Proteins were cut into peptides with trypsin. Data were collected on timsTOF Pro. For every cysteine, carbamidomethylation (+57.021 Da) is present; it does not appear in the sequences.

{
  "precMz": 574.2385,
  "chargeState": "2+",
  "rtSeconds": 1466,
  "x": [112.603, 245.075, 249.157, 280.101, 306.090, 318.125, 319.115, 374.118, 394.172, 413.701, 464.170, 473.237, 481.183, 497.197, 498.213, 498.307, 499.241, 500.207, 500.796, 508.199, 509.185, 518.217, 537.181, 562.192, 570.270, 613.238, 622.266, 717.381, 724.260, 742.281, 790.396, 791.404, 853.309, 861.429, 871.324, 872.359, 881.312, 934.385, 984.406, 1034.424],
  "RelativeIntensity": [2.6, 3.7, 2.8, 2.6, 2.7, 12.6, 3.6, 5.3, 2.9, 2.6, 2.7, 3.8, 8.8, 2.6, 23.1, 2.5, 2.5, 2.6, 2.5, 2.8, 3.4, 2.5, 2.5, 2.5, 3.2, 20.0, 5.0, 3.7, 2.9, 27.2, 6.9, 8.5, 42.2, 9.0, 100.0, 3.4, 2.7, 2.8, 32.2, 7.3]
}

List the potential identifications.
YLEEDYCR, probability 0.99

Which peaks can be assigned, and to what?
y3 498.213; y4 613.238; y5 742.281; y6 871.324; y7 984.406; y2-NH3 318.125; y3-NH3 481.183; y6-H2O 853.309; a2 249.157; int ED 245.075; int EED 374.118; int EEDY 537.181

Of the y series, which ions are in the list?
y3, y4, y5, y6 and y7.

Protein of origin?
Plasminogen (A0A8C7VDQ1, Oncorhynchus mykiss), residues 234 to 241 (shared; other genes: 11).

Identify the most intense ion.
The peak at m/z 871.324 is y6: the last 6 residues (EEDYCR), charge 1+.

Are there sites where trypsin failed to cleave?
None present.